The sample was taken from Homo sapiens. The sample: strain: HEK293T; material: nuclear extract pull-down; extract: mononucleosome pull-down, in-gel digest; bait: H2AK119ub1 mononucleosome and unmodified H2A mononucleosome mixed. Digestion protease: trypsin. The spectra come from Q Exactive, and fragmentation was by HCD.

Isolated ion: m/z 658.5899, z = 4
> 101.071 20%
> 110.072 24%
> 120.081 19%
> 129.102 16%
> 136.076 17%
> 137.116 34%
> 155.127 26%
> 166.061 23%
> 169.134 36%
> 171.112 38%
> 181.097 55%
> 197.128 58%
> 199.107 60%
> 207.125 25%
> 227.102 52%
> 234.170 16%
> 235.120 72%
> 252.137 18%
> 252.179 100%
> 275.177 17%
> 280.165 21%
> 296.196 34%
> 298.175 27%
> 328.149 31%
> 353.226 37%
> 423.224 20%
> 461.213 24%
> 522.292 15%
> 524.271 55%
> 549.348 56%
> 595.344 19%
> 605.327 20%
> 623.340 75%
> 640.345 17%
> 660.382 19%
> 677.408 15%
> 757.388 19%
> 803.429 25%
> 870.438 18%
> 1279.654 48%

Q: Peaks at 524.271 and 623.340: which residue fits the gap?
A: Gap of 99.069 observed, consistent with residue mass 99.068 for valine (V).

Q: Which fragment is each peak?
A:
155.13  y(1) +K(+8.01)
252.18  y(2) +P
353.23  y(3) +T
549.35  y(5) +PV
275.18  y(5)²⁺
677.41  y(6) +Q
1279.65  y(12)
757.39  y(14)²⁺ +PH
870.44  y(16)²⁺ +PE
199.11  b(2) +TP
328.15  b(3) +E
524.27  b(5) +PV
623.34  b(6) +V
137.12  y(1)-H2O
234.17  y(2)-H2O
660.38  y(6)-NH3
181.10  b(2)-H2O
605.33  b(6)-H2O
803.43  b(8)-H2O
171.11  a(2)
595.34  a(6)
169.13  int PV-CO
197.13  int PV
207.13  int PH-CO
227.10  int PE
235.12  int PH
280.17  int VPT-H2O
296.20  int PVV
298.18  int VPT
423.22  int PEPV
461.21  int PEPH
522.29  int PEPVV
101.07  imm Q
110.07  imm H

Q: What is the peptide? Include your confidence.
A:
1. TPEPVVPTAPEPHPTTSTDQPVTPK(+8.01), confident, 99%

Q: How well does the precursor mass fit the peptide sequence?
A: By calculation the m/z is 658.5903, which means an error of -0.5 ppm.

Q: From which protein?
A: Mediator of DNA damage checkpoint protein 1 (MDC1, Q14676), residues 1608 to 1632.

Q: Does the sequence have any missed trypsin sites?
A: Missed cleavages: none.